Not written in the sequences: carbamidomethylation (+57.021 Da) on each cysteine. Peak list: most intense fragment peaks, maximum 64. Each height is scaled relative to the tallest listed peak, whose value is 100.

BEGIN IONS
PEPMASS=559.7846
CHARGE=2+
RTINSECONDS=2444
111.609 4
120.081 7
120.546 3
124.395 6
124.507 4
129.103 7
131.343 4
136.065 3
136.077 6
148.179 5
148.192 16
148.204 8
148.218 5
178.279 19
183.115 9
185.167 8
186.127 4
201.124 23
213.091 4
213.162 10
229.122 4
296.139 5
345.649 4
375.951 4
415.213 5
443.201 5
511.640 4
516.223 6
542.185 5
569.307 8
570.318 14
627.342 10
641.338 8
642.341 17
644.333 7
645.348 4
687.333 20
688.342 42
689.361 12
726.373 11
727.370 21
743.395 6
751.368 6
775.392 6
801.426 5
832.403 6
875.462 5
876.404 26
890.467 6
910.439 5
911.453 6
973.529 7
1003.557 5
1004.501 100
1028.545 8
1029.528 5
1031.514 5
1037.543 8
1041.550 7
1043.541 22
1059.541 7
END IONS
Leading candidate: EVFTGHMGKL [99%]
PTMs: none; Formula: C50H79N13O14S; Calculated monoisotopic mass: 1117.5590 Da; Precursor mass error: -3.9 ppm; Share of listed intensity explained: 48%; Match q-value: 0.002; Protein match: ATP synthase F(1) complex subunit beta, mitochondrial (ATP5F1B, P06576); Protein positions: 472-481; Order not fixed by the main ion series: E1-V2, M7-G8
Marked peaks: {"642.341": "y6", "743.395": "y7", "890.467": "y8", "569.307": "z5", "727.370": "z7", "229.122": "b2", "688.342": "c6", "876.404": "c8", "1004.501": "c9", "726.373": "y7-NH3", "687.333": "c6-H", "201.124": "a2", "296.139": "internal TGH", "120.081": "imm F"}

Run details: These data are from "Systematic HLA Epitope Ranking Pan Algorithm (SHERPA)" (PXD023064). The sample was taken from Homo sapiens. Was there a digestion step? No, the peptides were measured without protease treatment. Run on Orbitrap Fusion Lumos, fragmented with EThcD.